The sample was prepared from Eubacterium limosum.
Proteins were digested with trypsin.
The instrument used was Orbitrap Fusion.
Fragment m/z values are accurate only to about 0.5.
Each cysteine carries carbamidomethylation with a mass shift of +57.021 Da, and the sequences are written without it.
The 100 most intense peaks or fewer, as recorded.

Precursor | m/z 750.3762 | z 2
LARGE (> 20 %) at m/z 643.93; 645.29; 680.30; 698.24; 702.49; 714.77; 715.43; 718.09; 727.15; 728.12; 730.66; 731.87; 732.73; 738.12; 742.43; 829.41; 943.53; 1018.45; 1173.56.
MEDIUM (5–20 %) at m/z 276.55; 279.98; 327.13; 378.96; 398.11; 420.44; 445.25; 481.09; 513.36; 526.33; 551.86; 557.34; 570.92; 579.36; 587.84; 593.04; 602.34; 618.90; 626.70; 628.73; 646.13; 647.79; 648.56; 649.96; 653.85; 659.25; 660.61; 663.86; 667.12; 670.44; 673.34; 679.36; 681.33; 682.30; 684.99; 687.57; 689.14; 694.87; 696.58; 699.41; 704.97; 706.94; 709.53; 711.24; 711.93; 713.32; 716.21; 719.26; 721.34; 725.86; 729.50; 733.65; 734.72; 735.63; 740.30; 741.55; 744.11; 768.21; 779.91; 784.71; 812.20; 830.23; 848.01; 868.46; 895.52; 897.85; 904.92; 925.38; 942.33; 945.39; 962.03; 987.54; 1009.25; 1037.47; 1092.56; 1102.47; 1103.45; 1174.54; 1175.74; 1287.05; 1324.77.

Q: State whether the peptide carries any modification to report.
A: No reportable modification.

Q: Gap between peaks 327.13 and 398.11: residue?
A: The spacing of 70.98 matches alanine (A), whose residue mass is 71.04.

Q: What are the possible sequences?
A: NVIACIGNTHCIK
Confidence: almost certain
Other contenders: none close

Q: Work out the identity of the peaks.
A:
y_11²⁺: 643.93
y_10: 1173.56
y_7: 829.41
b_9: 943.53
y_8: 942.33
y_9: 1102.47
p-H2O²⁺: 741.55
y_9²⁺: 551.86
y_10 isotope: 1174.54
y_7 isotope: 830.23
y_4: 557.34
b_7-NH3: 711.24
b_4: 398.11
b_3: 327.13
y_9 isotope: 1103.45

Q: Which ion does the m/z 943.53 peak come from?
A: The signal at m/z 943.53 is annotated b_9: the first 9 residues (NVIACIGNT), charge 1+.